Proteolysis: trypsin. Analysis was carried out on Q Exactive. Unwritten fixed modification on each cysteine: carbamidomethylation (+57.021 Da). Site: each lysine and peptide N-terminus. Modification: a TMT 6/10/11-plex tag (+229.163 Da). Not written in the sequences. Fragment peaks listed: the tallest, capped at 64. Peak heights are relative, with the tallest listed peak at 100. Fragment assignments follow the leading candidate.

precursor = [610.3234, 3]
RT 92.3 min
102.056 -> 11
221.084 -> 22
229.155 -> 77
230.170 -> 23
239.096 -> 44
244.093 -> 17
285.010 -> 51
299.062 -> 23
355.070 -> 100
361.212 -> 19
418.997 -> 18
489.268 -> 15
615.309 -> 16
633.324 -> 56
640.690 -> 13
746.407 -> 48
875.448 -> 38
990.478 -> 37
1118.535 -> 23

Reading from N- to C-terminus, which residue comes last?
That is leucine or isoleucine (L/I).

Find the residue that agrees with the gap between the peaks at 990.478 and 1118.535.
They sit 128.057 apart, and that matches glutamine (Q) (residue mass 128.059).

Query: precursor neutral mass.
Subtract 1.00728 from the m/z and multiply the result by 3: 1827.948 Da.

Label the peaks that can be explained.
102.06 (imm(E)), 229.16 (y2), 230.17 (tag ion), 244.09 (internal DQ), 361.21 (b1), 489.27 (b2), 615.31 (b4-H2O), 633.32 (b4), 746.41 (b5), 875.45 (b6), 990.48 (b7), 1118.54 (b8)

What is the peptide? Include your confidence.
  MQGSLEDQIIAANPL (confidence 99%)